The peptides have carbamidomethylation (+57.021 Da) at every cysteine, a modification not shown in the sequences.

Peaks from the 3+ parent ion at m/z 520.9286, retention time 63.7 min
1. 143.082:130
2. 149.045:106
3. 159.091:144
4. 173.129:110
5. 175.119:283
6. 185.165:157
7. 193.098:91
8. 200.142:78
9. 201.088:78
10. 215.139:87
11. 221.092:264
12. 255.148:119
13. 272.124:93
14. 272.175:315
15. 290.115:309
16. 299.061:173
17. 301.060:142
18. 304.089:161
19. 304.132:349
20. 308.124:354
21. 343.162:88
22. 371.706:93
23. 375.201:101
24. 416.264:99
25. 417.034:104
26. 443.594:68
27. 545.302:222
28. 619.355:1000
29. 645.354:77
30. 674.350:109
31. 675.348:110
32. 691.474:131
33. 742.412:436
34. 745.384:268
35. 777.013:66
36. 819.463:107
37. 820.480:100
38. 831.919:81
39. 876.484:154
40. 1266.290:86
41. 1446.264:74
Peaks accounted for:
m/z 143.082: b(2)
m/z 175.119: y(1)
m/z 343.162: b(4)
m/z 416.264: y(3)
m/z 545.302: y(4)
m/z 674.350: y(5)
m/z 745.384: y(6)
Best hit: AAAEAALSMAEEQIR (99%)
Molecular formula: C64H109N19O24S; Calculated monoisotopic mass: 1559.7614 Da; Precursor error: +1.7 ppm; Matched intensity: 17%; Precursor neutral mass: 1559.764 Da

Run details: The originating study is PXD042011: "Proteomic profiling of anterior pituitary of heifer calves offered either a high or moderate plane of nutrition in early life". This sample is of Bos taurus origin. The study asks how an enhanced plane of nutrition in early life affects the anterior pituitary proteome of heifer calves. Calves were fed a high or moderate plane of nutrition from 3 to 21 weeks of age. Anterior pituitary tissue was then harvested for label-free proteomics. Experimental condition: material: anterior pituitary; treatment: high plane of nutrition; time: 21 weeks of age. Protease: trypsin. These are HCD spectra acquired on Q Exactive HF.